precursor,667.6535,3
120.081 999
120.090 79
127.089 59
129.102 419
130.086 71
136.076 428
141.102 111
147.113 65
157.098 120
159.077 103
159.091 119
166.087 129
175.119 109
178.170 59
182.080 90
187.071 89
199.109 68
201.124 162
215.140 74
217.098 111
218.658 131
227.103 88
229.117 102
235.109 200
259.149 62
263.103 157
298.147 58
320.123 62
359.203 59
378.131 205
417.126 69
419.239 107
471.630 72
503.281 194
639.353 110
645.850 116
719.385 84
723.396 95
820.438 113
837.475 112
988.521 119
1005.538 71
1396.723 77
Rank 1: FDDADFGVEPAPPGARSPR, probability 90%
Elemental formula: C88H129N25O29 | Theoretical neutral mass: 1999.9388 Da | Matched intensity: 67% | Backbone bonds with an ion: 8 of 18
Interpreted peaks: y1 at 175.12, y3 at 359.20, y8 at 837.48, y8++ at 419.24, y10++ at 503.28, y13++ at 645.85, y14++ at 719.39, b2 at 263.10, b3 at 378.13, y7-NH3 at 723.40, y8-NH3 at 820.44, y10-NH3 at 988.52, a2 at 235.11, internal GV-CO at 129.10, internal GV at 157.10, internal DA-CO at 159.08, internal DA at 187.07, internal EP-CO at 199.11, internal VE-CO at 201.12, internal EP at 227.10, internal VE at 229.12, internal DFG at 320.12, internal DDAD at 417.13, imm(F) at 120.08

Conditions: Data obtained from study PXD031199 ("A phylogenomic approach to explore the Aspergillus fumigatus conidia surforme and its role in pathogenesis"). Digestion protease: trypsin. The instrument in this experiment was Q Exactive HF.